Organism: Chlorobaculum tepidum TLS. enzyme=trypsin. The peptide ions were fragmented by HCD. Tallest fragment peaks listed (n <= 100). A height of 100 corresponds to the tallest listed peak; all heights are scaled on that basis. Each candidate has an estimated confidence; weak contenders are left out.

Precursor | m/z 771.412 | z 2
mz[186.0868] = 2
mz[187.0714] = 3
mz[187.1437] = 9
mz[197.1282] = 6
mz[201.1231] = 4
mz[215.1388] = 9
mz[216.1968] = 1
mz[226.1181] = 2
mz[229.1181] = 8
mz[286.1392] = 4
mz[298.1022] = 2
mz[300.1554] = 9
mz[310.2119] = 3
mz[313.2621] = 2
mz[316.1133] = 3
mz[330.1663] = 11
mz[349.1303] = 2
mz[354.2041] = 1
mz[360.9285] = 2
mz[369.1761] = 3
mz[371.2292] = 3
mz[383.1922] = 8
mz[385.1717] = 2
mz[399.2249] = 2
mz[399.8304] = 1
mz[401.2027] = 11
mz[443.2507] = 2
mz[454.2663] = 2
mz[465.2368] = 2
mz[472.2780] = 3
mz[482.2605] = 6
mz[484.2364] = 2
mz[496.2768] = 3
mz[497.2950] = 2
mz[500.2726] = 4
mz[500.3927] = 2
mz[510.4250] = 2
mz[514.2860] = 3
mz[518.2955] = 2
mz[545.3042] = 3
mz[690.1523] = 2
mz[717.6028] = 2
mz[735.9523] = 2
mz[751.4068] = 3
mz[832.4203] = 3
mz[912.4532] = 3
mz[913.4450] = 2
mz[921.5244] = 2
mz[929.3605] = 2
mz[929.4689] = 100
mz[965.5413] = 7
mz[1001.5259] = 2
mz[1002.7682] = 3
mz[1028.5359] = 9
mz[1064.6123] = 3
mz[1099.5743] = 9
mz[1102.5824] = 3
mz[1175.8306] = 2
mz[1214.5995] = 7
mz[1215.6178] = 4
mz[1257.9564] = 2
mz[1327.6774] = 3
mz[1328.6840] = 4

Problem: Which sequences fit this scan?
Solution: ITLDAVPSAELQER 99%

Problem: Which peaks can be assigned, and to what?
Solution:
545.3042	y4
832.4203	y7
929.4689	y8
465.2368	y8^2+
1028.5359	y9
1099.5743	y10
1214.5995	y11
1327.6774	y12
215.1388	b2
443.2507	b4
514.2860	b5
197.1282	b2-H2O
310.2119	b3-H2O
496.2768	b5-H2O
187.1437	a2
187.0714	internal DA
201.1231	internal LD-CO
229.1181	internal LD
286.1392	internal DAV
300.1554	internal LDA
330.1663	internal TLD
383.1922	internal DAVP
385.1717	internal PSAE
399.2249	internal LDAV
401.2027	internal TLDA
1328.6840	y12 13C